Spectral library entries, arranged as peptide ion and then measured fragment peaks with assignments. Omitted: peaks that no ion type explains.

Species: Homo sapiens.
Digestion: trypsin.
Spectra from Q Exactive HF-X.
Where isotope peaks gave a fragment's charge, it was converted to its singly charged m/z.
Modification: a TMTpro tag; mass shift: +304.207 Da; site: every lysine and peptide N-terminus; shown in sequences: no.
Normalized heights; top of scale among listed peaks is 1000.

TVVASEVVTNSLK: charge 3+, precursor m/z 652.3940
141.0661,54 int(AS-H2O)
159.0768,29 int(AS)
171.1495,40 int(VV-CO)
173.1289,57 int(VT-CO)
183.1132,46 int(VT-H2O)
199.0717,186 int(SE-H2O)
199.1445,29 int(VV)
201.1237,119 int(VT)
202.0826,67 int(NS)
216.0983,89 int(TN)
217.0823,106 int(SE)
229.1184,23 int(EV)
285.1197,67 int(TNS-H2O)
303.1304,59 int(TNS)
305.2147,163 whole tag
316.1503,23 int(SEV)
406.2628,113 b1
451.3210,993 y1
487.3210,32 b2-H2O
505.3318,430 b2
564.4054,410 y2
604.4002,676 b3
633.4262,48 y3-H2O
675.4375,773 b4
744.4589,679 b5-H2O
747.4732,25 y4-H2O
748.4554,81 y4-NH3
762.4702,320 b5
765.4811,188 y4
848.5173,33 y5-H2O
849.5023,106 y5-NH3
863.5172,98 a6
866.5291,200 y5
873.5015,505 b6-H2O
891.5129,1000 b6
948.5716,32 y6-NH3
962.5898,23 a7
965.5980,58 y6
990.5817,427 b7
1089.6497,73 b8
1190.6991,26 b9
P(correct): 0.99

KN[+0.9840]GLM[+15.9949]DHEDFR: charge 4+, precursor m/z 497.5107
110.0718,365 immonium H
112.0874,28 immonium R-NH3
120.0811,73 immonium F
158.0926,53 y1-NH3
175.1192,164 y1
225.0983,27 int(DH-CO)
253.0934,27 int(DH)
267.1089,27 int(HE)
305.1616,79 y2-NH3
305.2145,68 whole tag
322.1877,1000 y2
364.1256,30 int(DHE-H2O)
382.1359,56 int(DHE)
420.1880,17 y3-NH3
437.2148,96 y3
548.2477,14 y4-H2O
566.2576,149 y4
703.3166,326 y5
737.5172,41 b1
818.3436,104 y6
852.5441,123 b2
901.3806,126 y7-CH4SO
909.5662,163 b3
994.6559,78 a4
1022.6511,104 b4
1071.4874,104 y9-CH4SO
1105.6910,19 b5-CH4SO
1135.4871,16 y9
1186.5133,82 y10-CH4SO
1220.7153,113 b6-CH4SO
1284.7144,22 b6
1601.8494,31 b9-CH4SO
P(correct): 0.99